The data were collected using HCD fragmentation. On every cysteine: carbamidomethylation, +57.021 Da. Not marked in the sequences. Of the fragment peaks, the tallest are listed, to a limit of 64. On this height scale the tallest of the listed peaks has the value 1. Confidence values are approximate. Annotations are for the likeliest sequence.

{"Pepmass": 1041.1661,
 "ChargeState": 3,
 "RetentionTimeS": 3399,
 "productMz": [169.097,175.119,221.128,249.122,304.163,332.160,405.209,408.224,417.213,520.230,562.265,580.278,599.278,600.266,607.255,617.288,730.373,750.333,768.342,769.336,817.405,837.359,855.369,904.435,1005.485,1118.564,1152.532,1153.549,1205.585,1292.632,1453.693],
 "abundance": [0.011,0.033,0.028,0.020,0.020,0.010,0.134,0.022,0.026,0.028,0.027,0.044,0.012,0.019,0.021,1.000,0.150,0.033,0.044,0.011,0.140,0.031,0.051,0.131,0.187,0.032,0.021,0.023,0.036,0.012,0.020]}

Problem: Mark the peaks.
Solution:
- y1, 175.119
- y2, 304.163
- y3, 405.209
- y5, 617.288
- y6, 730.373
- y7, 817.405
- y8, 904.435
- y9, 1005.485
- y10, 1118.564
- y12, 1292.632
- b2, 249.122
- b4, 417.213
- b5, 580.278
- b7, 768.342
- b8, 855.369
- b11, 1152.532
- b14, 1453.693
- y5-18, 599.278
- y5-17, 600.266
- b5-18, 562.265
- b7-18, 750.333
- b8-18, 837.359
- a2, 221.128
- int(PA), 169.097
- int(PAY), 332.160
- int(PAYGMS), 607.255

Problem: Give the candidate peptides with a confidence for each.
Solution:
1) TFPAYGMSPSLSTITSTSSSITSSIPDTER - 99%

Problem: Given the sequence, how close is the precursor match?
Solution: The m/z should be 1041.1676 in theory, so the error is -1.4 ppm.

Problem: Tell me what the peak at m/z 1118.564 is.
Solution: m/z 1118.564 = y10; the last 10 residues (ITSSIPDTER), charge 1+.

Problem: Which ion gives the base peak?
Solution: Ion y5 is the peak at m/z 617.288: the last 5 residues (PDTER), charge 1+.